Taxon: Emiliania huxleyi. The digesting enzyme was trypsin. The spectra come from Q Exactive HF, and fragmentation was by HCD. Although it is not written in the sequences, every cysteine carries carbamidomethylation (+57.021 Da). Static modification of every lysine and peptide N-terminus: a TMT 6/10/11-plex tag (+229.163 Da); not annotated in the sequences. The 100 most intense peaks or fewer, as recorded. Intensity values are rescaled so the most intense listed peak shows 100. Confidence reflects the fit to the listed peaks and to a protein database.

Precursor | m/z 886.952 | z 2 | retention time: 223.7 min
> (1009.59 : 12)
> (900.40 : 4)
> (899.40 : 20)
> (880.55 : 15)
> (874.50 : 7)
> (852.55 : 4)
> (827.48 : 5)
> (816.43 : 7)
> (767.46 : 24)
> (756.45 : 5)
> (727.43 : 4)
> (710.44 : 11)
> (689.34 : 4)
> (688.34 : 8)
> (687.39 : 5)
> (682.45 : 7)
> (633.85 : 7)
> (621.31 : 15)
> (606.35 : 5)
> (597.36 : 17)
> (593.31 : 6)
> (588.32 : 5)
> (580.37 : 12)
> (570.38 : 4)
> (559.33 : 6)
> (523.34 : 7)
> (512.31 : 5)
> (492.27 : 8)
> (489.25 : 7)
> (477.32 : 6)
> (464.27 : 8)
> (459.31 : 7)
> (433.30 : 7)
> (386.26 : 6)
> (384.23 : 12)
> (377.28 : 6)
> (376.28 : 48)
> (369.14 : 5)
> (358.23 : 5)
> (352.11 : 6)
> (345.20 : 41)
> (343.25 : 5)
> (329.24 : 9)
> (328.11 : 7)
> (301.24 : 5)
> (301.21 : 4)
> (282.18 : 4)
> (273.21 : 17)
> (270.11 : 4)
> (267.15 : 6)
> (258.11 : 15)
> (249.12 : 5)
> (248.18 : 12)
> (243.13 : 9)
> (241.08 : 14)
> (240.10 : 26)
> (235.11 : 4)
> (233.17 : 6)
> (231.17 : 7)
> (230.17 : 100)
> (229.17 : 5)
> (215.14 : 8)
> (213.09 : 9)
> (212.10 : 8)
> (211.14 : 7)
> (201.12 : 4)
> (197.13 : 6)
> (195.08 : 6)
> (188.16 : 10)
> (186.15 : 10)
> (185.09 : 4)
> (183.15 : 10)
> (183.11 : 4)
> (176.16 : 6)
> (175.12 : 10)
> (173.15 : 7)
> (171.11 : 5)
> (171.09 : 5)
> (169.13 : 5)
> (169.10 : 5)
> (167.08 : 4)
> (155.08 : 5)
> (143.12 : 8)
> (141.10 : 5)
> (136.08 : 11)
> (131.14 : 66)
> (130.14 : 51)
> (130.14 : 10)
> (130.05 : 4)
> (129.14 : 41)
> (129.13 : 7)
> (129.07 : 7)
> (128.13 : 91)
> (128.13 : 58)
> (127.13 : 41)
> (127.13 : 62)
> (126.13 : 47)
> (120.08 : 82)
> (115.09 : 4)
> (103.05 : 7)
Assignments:
376.28  y1+
523.34  y2+
580.37  y3+
727.43  y4+
874.50  y5+
345.20  b1+
492.27  b2+
621.31  b3+
899.40  b5+
464.27  a2+
593.31  a3+
120.08  imm. F
136.08  imm. Y
230.17  intact tag
126.13  tag reporter
127.13  tag reporter
127.13  tag reporter
128.13  tag reporter
128.13  tag reporter
129.13  tag reporter
129.14  tag reporter
130.14  tag reporter
130.14  tag reporter
131.14  tag reporter
231.17  intact tag M+1
377.28  y1+ M+1
900.40  b5+ M+1
Sequence: DFEYDFFGFK, 99%
Elemental formula: C82[13C]8H119N13[15N]2O22
Matched intensity: 61%
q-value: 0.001
Residues whose order the peaks leave open: Y4-D5